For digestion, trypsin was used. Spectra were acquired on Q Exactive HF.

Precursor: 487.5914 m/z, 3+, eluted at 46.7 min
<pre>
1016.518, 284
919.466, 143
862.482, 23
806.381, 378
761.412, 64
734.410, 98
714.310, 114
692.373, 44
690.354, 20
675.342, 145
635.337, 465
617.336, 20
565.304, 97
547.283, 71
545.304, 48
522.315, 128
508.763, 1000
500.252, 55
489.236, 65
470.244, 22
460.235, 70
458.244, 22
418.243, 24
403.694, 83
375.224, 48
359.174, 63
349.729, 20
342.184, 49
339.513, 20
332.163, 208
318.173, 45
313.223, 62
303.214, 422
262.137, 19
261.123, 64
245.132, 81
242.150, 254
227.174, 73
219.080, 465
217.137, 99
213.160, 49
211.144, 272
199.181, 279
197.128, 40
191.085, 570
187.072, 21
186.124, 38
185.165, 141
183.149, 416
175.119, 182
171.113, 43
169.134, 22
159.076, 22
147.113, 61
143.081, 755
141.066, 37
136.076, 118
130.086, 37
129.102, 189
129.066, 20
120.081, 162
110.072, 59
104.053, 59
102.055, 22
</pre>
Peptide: SMIIPLMQEDKR (very high)
Modifications: none | Calculated monoisotopic mass: 1459.7527 Da | Error: -0.2 ppm | Cleavages seen: 10 of 11 | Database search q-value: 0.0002 | Order not fixed by the main ion series: S1-M2
Fragment ions:
y8(2+) 508.763
a2 191.085
b2 219.080
y2 303.214
internal IP-CO 183.149
y6 806.381
y8 1016.518
internal II-CO 199.181
internal IP 211.144
b3 332.163
y1 175.119
y5 675.342
y7 919.466
internal PLMQED 714.310
internal MI-CO 217.137
y9(2+) 565.304
y6(2+) 403.694
internal MI 245.132
internal II 227.174
y4 547.283
y7(2+) 460.235
immonium M 104.053
y8-NH3(2+) 500.252
internal PLM 342.184
y3 418.243
immonium E 102.055
internal PLMQ 470.244
Probable second peptide in the scan: AGLVPYLDK [z=2] - b2 129.066, y1 147.113, b3 242.150, y3 375.224, y5 635.337, y6 734.410